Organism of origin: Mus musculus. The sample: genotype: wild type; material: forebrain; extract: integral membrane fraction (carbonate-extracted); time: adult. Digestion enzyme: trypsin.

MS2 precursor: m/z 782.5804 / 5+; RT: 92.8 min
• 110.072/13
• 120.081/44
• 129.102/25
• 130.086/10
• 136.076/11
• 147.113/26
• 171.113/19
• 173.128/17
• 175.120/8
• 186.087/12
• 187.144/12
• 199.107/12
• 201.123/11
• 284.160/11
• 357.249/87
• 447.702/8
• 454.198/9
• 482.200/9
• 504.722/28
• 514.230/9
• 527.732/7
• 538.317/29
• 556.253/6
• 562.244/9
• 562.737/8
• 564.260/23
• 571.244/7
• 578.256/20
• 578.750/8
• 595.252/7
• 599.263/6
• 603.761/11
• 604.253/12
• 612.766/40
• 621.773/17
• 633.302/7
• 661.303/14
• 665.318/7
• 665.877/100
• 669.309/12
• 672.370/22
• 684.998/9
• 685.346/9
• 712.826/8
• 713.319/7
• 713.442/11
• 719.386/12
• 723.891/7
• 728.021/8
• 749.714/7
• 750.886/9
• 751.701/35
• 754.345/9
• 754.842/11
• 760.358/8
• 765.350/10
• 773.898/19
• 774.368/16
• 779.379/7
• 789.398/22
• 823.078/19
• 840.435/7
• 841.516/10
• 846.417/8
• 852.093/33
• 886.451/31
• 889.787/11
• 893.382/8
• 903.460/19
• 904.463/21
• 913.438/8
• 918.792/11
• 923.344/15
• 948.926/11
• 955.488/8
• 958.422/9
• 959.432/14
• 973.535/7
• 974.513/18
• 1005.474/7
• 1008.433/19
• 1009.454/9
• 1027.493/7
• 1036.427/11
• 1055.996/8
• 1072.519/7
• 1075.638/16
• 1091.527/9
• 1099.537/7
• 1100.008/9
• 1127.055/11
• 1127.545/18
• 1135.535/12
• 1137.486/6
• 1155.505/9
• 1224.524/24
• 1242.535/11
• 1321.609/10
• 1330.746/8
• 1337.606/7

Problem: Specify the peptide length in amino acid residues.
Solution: 36 residues in total.

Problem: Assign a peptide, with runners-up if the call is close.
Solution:
- TPSELHNDNFSLSTIAEGSHPNDDPSAPHKIQDPLK | firm, 99%

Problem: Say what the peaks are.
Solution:
y1: 147.11
y3: 357.25
y7: 841.52
y9^2+: 538.32
y12: 1330.75
y12^2+: 665.88
y16^2+: 886.45
y20^2+: 1091.53
y20^3+: 728.02
y21^2+: 1127.06
y21^3+: 751.70
y22^3+: 789.40
y23^3+: 823.08
y24^3+: 852.09
y25^3+: 889.79
y26^3+: 918.79
b2: 199.11
b6: 665.32
b8^2+: 447.70
b9: 1008.43
b9^2+: 504.72
b10: 1155.51
b10^2+: 578.26
b11: 1242.54
b11^2+: 621.77
y1-H2O: 129.10
y1-NH3: 130.09
b10-H2O: 1137.49
b11-H2O: 1224.52
b11-H2O^2+: 612.77
b12-H2O: 1337.61
b12-H2O^2+: 669.31
b13-H2O^2+: 712.83
b18-NH3^2+: 948.93
a2: 171.11
SL-CO internal: 173.13
SL internal: 201.12
PHKIQD internal: 719.39
immonium H: 110.07
immonium F: 120.08

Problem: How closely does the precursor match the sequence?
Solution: Referenced to the computed m/z of 782.5795, the error is +1.1 ppm.